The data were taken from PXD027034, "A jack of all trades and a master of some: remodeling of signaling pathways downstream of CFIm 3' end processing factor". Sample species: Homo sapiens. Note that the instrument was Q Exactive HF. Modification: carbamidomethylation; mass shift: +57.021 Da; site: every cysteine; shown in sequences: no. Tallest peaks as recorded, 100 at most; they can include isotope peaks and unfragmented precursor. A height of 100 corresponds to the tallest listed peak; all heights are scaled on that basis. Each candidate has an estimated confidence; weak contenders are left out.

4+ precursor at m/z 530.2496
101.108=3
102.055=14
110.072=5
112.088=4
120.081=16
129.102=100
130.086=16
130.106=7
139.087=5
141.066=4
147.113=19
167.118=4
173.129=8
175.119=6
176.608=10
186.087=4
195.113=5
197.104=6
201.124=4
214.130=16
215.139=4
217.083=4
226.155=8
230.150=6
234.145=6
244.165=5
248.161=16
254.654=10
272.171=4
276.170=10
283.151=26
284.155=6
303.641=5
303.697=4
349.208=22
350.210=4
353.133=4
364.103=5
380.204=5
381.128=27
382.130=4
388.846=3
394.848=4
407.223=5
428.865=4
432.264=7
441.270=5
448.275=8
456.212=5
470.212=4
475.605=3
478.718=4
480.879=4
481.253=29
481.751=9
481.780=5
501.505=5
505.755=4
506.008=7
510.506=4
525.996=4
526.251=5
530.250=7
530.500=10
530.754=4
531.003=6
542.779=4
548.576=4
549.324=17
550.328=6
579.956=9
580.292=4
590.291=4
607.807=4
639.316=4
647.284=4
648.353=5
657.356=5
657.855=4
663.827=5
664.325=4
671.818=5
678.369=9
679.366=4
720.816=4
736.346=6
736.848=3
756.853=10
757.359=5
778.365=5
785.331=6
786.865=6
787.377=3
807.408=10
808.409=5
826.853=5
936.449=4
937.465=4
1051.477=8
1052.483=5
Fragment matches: 129.102 [y_1-H2O] | 381.128 [b_3] | 283.151 [b_3-H3PO4] | 349.208 [y_3] | 147.113 [y_1] | 549.324 [y_5] | 214.130 [b_2] | 120.081 [imm F] | 130.086 [y_1-NH3] | 248.161 [y_2] | 102.055 [imm E] | 254.654 [b_5-H3PO4²⁺] | 276.170 [internal FK] | 807.408 [y_7] | 756.853 [y_13²⁺] | 530.500 [precursor⁴⁺ isotope] | 678.369 [y_6] | 579.956 [y_15³⁺] | 1051.477 [y_9] | 226.155 [internal PK] | 173.129 [internal TV-CO] | 448.275 [y_4] | 530.250 [precursor⁴⁺] | 130.106 [y_1-H2O isotope] | 506.008 [precursor-H3PO4⁴⁺ isotope] | 230.150 [y_2-H2O] | 284.155 [b_3-H3PO4 isotope] | 531.003 [precursor⁴⁺ 3rd isotope] | 550.328 [y_5 isotope] | 197.104 [b_2-NH3] | 786.865 [b_14-H3PO4²⁺] | 785.331 [b_13²⁺] | 736.346 [b_13-H3PO4²⁺] | 663.827 [y_11²⁺] | 526.251 [y_9²⁺] | 757.359 [y_13²⁺ isotope] | 671.818 [b_12-H3PO4²⁺] | 808.409 [y_7 isotope] | 364.103 [b_3-NH3] | 380.204 [b_4-H3PO4] | 826.853 [b_14-H2O²⁺] | 303.641 [b_5²⁺] | 1052.483 [y_9 isotope] | 679.366 [y_6 isotope] | 470.212 [b_8²⁺] | 542.779 [b_10-H3PO4²⁺] | 353.133 [a_3] | 664.325 [y_11²⁺ isotope] | 505.755 [precursor-H3PO4⁴⁺] | 201.124 [internal TV] | 590.291 [y_10²⁺] | 394.848 [b_10³⁺] | 936.449 [y_8] | 480.879 [b_12³⁺] | 530.754 [precursor⁴⁺ 2nd isotope] | 525.996 [precursor-NH3⁴⁺] | 580.292 [y_15³⁺ isotope] | 647.284 [b_11-H2O²⁺] | 937.465 [b_17-H3PO4²⁺] | 350.210 [y_3 isotope] | 720.816 [b_12²⁺] | 112.088 [imm R-NH3] | 382.130 [b_3 isotope] | 101.108 [imm K] | 787.377 [b_14-H3PO4²⁺ isotope] | 736.848 [b_13-H3PO4²⁺ isotope]
Best candidate: GRS[Phospho]PKGEFKDEEETVTTK (0.99)
Formula: C86H141N24O36P
Calculated mass: 2116.9678 Da
Error: +0.7 ppm
Bonds covered: 14 of 17
Source protein: Clathrin interactor 1 (CLINT1, Q14677)
Taxon: Homo sapiens